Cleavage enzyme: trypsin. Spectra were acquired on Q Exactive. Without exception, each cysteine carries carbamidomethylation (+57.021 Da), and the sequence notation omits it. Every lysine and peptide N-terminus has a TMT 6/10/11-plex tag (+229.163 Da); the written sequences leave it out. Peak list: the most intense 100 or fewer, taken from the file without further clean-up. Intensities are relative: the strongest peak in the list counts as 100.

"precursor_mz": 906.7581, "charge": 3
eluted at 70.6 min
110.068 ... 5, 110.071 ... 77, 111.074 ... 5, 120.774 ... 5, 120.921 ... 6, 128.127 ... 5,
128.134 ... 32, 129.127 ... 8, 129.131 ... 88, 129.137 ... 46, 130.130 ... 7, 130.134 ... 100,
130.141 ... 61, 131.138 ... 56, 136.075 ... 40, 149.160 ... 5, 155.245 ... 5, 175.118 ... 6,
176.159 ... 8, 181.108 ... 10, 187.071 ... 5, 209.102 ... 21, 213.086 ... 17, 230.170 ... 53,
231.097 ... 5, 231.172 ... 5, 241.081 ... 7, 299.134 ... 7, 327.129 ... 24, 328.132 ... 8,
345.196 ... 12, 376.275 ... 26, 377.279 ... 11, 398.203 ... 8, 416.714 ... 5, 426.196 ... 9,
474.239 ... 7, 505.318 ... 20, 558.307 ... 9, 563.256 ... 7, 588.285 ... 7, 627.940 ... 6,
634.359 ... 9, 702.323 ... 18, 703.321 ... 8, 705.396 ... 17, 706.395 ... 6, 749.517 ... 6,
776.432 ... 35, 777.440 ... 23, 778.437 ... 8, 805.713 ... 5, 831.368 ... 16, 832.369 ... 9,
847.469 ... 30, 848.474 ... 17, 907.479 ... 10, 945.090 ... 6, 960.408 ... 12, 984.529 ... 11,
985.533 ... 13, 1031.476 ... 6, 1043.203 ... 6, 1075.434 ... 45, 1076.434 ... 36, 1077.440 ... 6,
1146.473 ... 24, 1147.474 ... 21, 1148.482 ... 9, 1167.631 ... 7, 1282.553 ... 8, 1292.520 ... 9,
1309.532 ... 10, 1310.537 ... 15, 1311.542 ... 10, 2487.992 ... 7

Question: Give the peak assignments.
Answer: 110.071 = imm H | 111.074 = imm H iso1 | 128.127 = tag reporter | 128.134 = tag reporter | 129.127 = tag reporter | 129.131 = tag reporter | 129.137 = tag reporter | 130.130 = tag reporter | 130.134 = tag reporter | 130.141 = tag reporter | 131.138 = tag reporter | 136.075 = imm Y | 181.108 = HA-28 internal | 187.071 = DA internal | 209.102 = HA internal | 213.086 = PD internal | 230.170 = cleaved tag | 231.172 = cleaved tag iso1 | 327.129 = PDN internal | 328.132 = PDN internal iso1 | 345.196 = b1 | 376.275 = y1 | 377.279 = y1 iso1 | 426.196 = PDNV internal | 474.239 = b2 | 505.318 = y2 | 563.256 = PDNVH internal | 588.285 = b3 | 634.359 = y3 | 702.323 = b4 | 703.321 = b4 iso1 | 705.396 = y4 | 706.395 = y4 iso1 | 776.432 = y5 | 777.440 = y5 iso1 | 778.437 = y5 iso2 | 831.368 = b5 | 832.369 = b5 iso1 | 847.469 = y6 | 848.474 = y6 iso1 | 960.408 = b6 | 984.529 = y7 | 985.533 = y7 iso1 | 1075.434 = b7 | 1076.434 = b7 iso1 | 1077.440 = b7 iso2 | 1146.473 = b8 | 1147.474 = b8 iso1 | 1148.482 = b8 iso2 | 1309.532 = b9 | 1310.537 = b9 iso1 | 1311.542 = b9 iso2

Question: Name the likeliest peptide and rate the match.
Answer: DENNEEDAYPDNVHAAAEEK
Match probability: 99%

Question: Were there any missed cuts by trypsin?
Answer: The peptide contains none.